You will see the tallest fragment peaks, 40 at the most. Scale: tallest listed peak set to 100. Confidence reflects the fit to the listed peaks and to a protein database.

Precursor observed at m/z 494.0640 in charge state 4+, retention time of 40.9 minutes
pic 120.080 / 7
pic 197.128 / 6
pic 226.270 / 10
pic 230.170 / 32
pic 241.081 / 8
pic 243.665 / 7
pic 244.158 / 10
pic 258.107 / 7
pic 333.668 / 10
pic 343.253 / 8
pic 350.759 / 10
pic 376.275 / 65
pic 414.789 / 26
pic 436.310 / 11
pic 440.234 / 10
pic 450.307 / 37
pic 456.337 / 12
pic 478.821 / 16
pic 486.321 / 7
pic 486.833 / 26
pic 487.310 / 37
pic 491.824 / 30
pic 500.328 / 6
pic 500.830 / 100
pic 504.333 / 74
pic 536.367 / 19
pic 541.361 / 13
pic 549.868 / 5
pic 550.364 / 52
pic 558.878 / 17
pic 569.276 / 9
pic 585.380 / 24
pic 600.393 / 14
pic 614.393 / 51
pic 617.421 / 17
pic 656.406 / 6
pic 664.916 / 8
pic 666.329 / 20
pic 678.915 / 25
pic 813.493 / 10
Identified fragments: {"230.170": "cleaved tag", "244.158": "y2-17(2+)", "258.107": "internal-QE", "350.759": "b2(2+)", "376.275": "y1", "414.789": "b3(2+)", "450.307": "b4(2+)", "486.321": "y2-18", "487.310": "y2-17", "491.824": "b5-18(2+)", "500.830": "b5(2+)", "504.333": "y2", "541.361": "b6-18(2+)", "550.364": "b6(2+)", "600.393": "y3-17", "614.393": "b7(2+)", "617.421": "y3", "678.915": "b8(2+)"}
ID: (+229.16)-K(+229.16)LQATVQELQK(+229.16)
Match probability: 0.99
Mods: a TMT 6/10/11-plex tag on the N-terminus, a TMT 6/10/11-plex tag on K1 and a TMT 6/10/11-plex tag on K11 | Calculated monoisotopic mass: 1972.2289 Da | Matched intensity: 70% | Bonds covered: 9 of 10 | Protein match: Coronin-1A (CORO1A, P31146) | Position in protein: 439-449 | Species: Homo sapiens | Order not fixed by the main ion series: K1-L2

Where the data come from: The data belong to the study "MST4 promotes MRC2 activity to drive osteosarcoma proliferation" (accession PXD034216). Material from Homo sapiens was analysed. Experimental condition: strain: SaOS-2; material: osteosarcoma cells; tmt mix: MST4 overexpression and empty vector control, three replicates each. The proteins were cleaved with trypsin. Spectra from Orbitrap Fusion, fragmentation method HCD.